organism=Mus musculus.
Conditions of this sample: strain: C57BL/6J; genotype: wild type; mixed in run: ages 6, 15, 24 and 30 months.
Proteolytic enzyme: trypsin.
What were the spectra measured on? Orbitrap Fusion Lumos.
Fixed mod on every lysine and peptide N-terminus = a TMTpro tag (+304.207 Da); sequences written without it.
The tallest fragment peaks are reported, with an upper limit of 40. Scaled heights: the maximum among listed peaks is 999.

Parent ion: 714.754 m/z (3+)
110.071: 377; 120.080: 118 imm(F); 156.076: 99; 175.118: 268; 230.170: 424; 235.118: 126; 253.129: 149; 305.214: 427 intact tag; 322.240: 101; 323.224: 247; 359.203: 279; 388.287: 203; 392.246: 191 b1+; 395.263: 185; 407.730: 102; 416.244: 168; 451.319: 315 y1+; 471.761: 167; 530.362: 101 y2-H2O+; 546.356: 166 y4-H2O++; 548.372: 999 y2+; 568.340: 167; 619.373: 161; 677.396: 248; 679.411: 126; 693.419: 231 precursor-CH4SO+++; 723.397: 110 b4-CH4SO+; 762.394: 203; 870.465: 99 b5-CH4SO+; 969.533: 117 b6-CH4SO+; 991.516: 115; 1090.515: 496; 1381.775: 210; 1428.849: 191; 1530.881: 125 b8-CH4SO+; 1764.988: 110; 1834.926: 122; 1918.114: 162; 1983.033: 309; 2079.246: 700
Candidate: SM[+15.9949]FTFVEKPK 90%
Modifications: oxidation on M2; Calculated monoisotopic mass: 2141.2376 Da; Explained intensity: 33%; Backbone bonds with an ion: 3 of 9; Taxon: Mus musculus; Precursor neutral mass: 2141.240 Da; Order not fixed by the main ion series: M2-K8